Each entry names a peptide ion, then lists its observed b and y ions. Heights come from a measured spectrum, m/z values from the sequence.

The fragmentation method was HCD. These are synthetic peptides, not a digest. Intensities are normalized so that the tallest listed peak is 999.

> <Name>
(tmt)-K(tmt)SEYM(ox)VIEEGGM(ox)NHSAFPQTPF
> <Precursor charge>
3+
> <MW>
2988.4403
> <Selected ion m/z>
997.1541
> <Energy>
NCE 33
|| peak_mz || Abund || ion ||
|| 166.086 || 30 || y1 ||
|| 263.139 || 999 || y2 ||
|| 294.218 || 10 || b1²⁺ ||
|| 364.187 || 250 || y3 ||
|| 402.255 || 60 || b3²⁺ ||
|| 483.787 || 70 || b4²⁺ ||
|| 557.304 || 240 || b5²⁺ ||
|| 587.428 || 80 || b1 ||
|| 589.298 || 120 || y5 ||
|| 606.839 || 240 || b6²⁺ ||
|| 663.381 || 150 || b7²⁺ ||
|| 674.460 || 10 || b2 ||
|| 727.902 || 130 || b8²⁺ ||
|| 736.366 || 30 || y6 ||
|| 792.423 || 100 || b9²⁺ ||
|| 803.503 || 50 || b3 ||
|| 820.934 || 30 || b10²⁺ ||
|| 849.445 || 60 || b11²⁺ ||
|| 922.962 || 20 || b12²⁺ ||
|| 966.566 || 30 || b4 ||
|| 979.984 || 40 || b13²⁺ ||
|| 1048.513 || 40 || b14²⁺ ||
|| 1092.029 || 50 || b15²⁺ ||
|| 1127.548 || 70 || b16²⁺ ||
|| 1201.082 || 110 || b17²⁺ ||
|| 1212.670 || 20 || b6 ||
|| 1325.754 || 30 || b7 ||
|| 1454.797 || 20 || b8 ||
|| 1583.839 || 20 || b9 ||
$$$$

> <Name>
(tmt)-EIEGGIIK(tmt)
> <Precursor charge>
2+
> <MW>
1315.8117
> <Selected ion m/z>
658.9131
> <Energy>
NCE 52
|| peak_mz || Abund || ion ||
|| 359.213 || 999 || b1 ||
|| 376.276 || 270 || y1 ||
|| 472.297 || 200 || b2 ||
|| 489.360 || 110 || y2 ||
|| 601.339 || 140 || b3 ||
|| 602.444 || 10 || y3 ||
|| 658.361 || 160 || b4 ||
|| 659.465 || 10 || y4 ||
|| 715.382 || 250 || b5 ||
|| 828.466 || 10 || b6 ||
|| 845.529 || 10 || y6 ||
$$$$

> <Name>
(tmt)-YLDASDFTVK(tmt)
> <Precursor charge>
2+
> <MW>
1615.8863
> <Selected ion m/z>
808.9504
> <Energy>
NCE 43
|| peak_mz || Abund || ion ||
|| 376.276 || 779 || y1 ||
|| 393.234 || 739 || b1 ||
|| 475.344 || 340 || y2 ||
|| 506.318 || 280 || b2 ||
|| 576.392 || 220 || y3 ||
|| 621.345 || 999 || b3 ||
|| 692.382 || 170 || b4 ||
|| 723.460 || 400 || y4 ||
|| 779.414 || 100 || b5 ||
|| 838.487 || 60 || y5 ||
|| 894.441 || 729 || b6 ||
|| 925.519 || 90 || y6 ||
|| 996.556 || 150 || y7 ||
|| 1041.509 || 120 || b7 ||
|| 1111.583 || 60 || y8 ||
|| 1142.557 || 110 || b8 ||
|| 1224.667 || 70 || y9 ||
$$$$

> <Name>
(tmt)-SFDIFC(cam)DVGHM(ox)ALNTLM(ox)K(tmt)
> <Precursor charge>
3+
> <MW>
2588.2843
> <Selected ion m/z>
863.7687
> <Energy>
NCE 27
|| peak_mz || Abund || ion ||
|| 376.276 || 363 || y1 ||
|| 523.311 || 272 || y2 ||
|| 579.298 || 272 || b3 ||
|| 636.395 || 272 || y3 ||
|| 660.354 || 363 || y9²⁺ ||
|| 688.865 || 363 || y10²⁺ ||
|| 692.382 || 91 || b4 ||
|| 704.332 || 999 || b10²⁺ ||
|| 737.443 || 272 || y4 ||
|| 738.399 || 818 || y11²⁺ ||
|| 777.850 || 999 || b11²⁺ ||
|| 813.368 || 908 || b12²⁺ ||
|| 839.450 || 182 || b5 ||
|| 851.486 || 726 || y5 ||
|| 869.910 || 908 || b13²⁺ ||
|| 926.932 || 454 || b14²⁺ ||
|| 964.570 || 272 || y6 ||
|| 977.455 || 182 || b15²⁺ ||
|| 1006.004 || 182 || y15²⁺ ||
|| 1033.997 || 182 || b16²⁺ ||
|| 1035.607 || 363 || y7 ||
|| 1107.515 || 91 || b17²⁺ ||
|| 1114.508 || 545 || b7 ||
|| 1182.642 || 182 || y8 ||
|| 1213.576 || 182 || b8 ||
|| 1270.598 || 272 || b9 ||
$$$$

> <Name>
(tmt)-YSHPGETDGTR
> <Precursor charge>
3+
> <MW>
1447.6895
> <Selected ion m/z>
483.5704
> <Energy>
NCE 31
|| peak_mz || Abund || ion ||
|| 175.119 || 110 || y1 ||
|| 309.166 || 220 || b3²⁺ ||
|| 333.188 || 370 || y3 ||
|| 416.693 || 999 || y8²⁺ ||
|| 448.215 || 70 || y4 ||
|| 450.724 || 30 || b6²⁺ ||
|| 480.266 || 629 || b2 ||
|| 485.223 || 60 || y9²⁺ ||
|| 549.263 || 190 || y5 ||
|| 558.762 || 70 || b8²⁺ ||
|| 617.324 || 390 || b3 ||
|| 678.305 || 120 || y6 ||
|| 735.327 || 440 || y7 ||
|| 832.380 || 849 || y8 ||
$$$$

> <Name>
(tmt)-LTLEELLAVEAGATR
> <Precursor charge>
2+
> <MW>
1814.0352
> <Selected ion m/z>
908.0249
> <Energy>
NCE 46
|| peak_mz || Abund || ion ||
|| 175.119 || 579 || y1 ||
|| 276.167 || 100 || y2 ||
|| 343.254 || 739 || b1 ||
|| 347.204 || 50 || y3 ||
|| 404.225 || 120 || y4 ||
|| 444.302 || 529 || b2 ||
|| 475.262 || 519 || y5 ||
|| 557.386 || 270 || b3 ||
|| 604.305 || 90 || y6 ||
|| 686.429 || 490 || b4 ||
|| 703.373 || 70 || y7 ||
|| 774.410 || 130 || y8 ||
|| 815.471 || 999 || b5 ||
|| 887.495 || 90 || y9 ||
|| 928.555 || 500 || b6 ||
|| 1000.579 || 130 || y10 ||
|| 1041.639 || 110 || b7 ||
|| 1112.676 || 70 || b8 ||
|| 1129.621 || 90 || y11 ||
|| 1258.664 || 50 || y12 ||
|| 1371.748 || 50 || y13 ||
|| 1472.796 || 60 || y14 ||
$$$$

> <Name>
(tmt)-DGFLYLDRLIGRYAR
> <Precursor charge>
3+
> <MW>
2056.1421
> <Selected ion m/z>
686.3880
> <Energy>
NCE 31
|| peak_mz || Abund || ion ||
|| 175.119 || 220 || y1 ||
|| 246.156 || 17 || y2 ||
|| 345.197 || 169 || b1 ||
|| 402.219 || 34 || b2 ||
|| 409.219 || 51 || y3 ||
|| 424.759 || 119 || y7²⁺ ||
|| 502.809 || 999 || y8²⁺ ||
|| 549.287 || 68 || b3 ||
|| 560.323 || 34 || y9²⁺ ||
|| 565.320 || 17 || y4 ||
|| 605.327 || 237 || b8²⁺ ||
|| 622.342 || 34 || y5 ||
|| 661.869 || 34 || b9²⁺ ||
|| 662.371 || 135 || b4 ||
|| 718.411 || 68 || b10²⁺ ||
|| 735.426 || 34 || y6 ||
|| 746.922 || 34 || b11²⁺ ||
|| 824.972 || 34 || b12²⁺ ||
|| 825.434 || 85 || b5 ||
|| 828.473 || 17 || y13²⁺ ||
|| 856.983 || 85 || y14²⁺ ||
|| 906.504 || 34 || b13²⁺ ||
|| 938.518 || 34 || b6 ||
|| 942.022 || 186 || b14²⁺ ||
|| 1053.545 || 237 || b7 ||
$$$$

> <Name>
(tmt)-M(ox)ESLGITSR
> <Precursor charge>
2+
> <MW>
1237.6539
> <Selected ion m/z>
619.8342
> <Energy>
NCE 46
|| peak_mz || Abund || ion ||
|| 175.119 || 999 || y1 ||
|| 262.151 || 280 || y2 ||
|| 363.199 || 130 || y3 ||
|| 377.206 || 30 || b1 ||
|| 476.283 || 60 || y4 ||
|| 506.248 || 50 || b2 ||
|| 533.304 || 200 || y5 ||
|| 593.280 || 70 || b3 ||
|| 646.388 || 320 || y6 ||
|| 706.364 || 40 || b4 ||
|| 733.420 || 480 || y7 ||
|| 763.386 || 120 || b5 ||
|| 862.463 || 350 || y8 ||
$$$$

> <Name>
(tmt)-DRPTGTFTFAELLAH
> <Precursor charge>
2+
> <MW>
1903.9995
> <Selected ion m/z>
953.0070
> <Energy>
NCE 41
|| peak_mz || Abund || ion ||
|| 156.077 || 999 || y1 ||
|| 227.114 || 320 || y2 ||
|| 340.198 || 50 || y3 ||
|| 345.197 || 70 || b1 ||
|| 453.282 || 10 || y4 ||
|| 501.298 || 90 || b2 ||
|| 502.772 || 30 || b7²⁺ ||
|| 553.296 || 190 || b8²⁺ ||
|| 626.830 || 230 || b9²⁺ ||
|| 662.348 || 230 || b10²⁺ ||
|| 726.870 || 270 || b11²⁺ ||
|| 783.412 || 20 || b12²⁺ ||
|| 857.468 || 10 || b6 ||
|| 1004.536 || 20 || b7 ||
|| 1105.584 || 40 || b8 ||
|| 1252.652 || 30 || b9 ||
|| 1323.689 || 20 || b10 ||
|| 1452.732 || 80 || b11 ||
|| 1678.900 || 10 || b13 ||
$$$$

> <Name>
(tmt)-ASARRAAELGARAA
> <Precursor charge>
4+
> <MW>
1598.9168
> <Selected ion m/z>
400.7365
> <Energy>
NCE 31
|| peak_mz || Abund || ion ||
|| 161.092 || 40 || y2 ||
|| 223.130 || 30 || y5²⁺ ||
|| 257.831 || 70 || b5³⁺ ||
|| 279.672 || 40 || y6²⁺ ||
|| 301.207 || 40 || b1 ||
|| 305.189 || 30 || b7³⁺ ||
|| 308.192 || 20 || b4²⁺ ||
|| 317.193 || 80 || y3 ||
|| 348.203 || 310 || b8³⁺ ||
|| 381.223 || 40 || y11³⁺ ||
|| 388.239 || 150 || b2 ||
|| 404.905 || 90 || b10³⁺ ||
|| 428.584 || 110 || b11³⁺ ||
|| 433.913 || 40 || y13³⁺ ||
|| 445.252 || 999 || y5 ||
|| 493.281 || 30 || y10²⁺ ||
|| 521.801 || 60 || b8²⁺ ||
|| 558.336 || 330 || y6 ||
|| 642.373 || 60 || b11²⁺ ||
|| 687.378 || 20 || y7 ||
|| 758.416 || 30 || y8 ||
|| 829.453 || 20 || y9 ||
$$$$